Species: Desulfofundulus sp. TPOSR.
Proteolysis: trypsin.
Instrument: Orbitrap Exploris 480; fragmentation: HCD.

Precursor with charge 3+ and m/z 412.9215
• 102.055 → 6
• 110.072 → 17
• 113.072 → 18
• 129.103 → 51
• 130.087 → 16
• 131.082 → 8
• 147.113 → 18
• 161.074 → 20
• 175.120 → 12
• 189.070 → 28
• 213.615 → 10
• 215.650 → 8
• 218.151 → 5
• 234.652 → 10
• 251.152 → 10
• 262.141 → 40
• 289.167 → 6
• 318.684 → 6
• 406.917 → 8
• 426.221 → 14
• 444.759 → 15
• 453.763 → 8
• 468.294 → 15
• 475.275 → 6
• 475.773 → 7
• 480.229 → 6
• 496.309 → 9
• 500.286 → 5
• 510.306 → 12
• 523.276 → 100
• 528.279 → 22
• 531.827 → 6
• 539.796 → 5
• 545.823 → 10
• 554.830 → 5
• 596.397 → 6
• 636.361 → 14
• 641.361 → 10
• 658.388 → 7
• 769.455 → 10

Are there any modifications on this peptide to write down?
The answer is no.

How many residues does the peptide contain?
Peptide length = 10 residues.

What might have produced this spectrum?
IREEIKHLAK
Assignment confidence: 0.99

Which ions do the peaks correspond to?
[(147.11, "y_1"), (218.15, "y_2"), (468.29, "y_4"), (234.65, "y_4++"), (596.40, "y_5"), (528.28, "b_4"), (641.36, "b_5"), (769.46, "b_6"), (453.76, "b_7++"), (510.31, "b_8++"), (545.82, "b_9++"), (129.10, "y_1-H2O"), (130.09, "y_1-NH3"), (475.28, "y_8-H2O++"), (475.77, "y_8-NH3++"), (444.76, "b_7-H2O++"), (500.29, "a_4"), (406.92, "precursor-H2O+++"), (102.06, "imm. E"), (110.07, "imm. H")]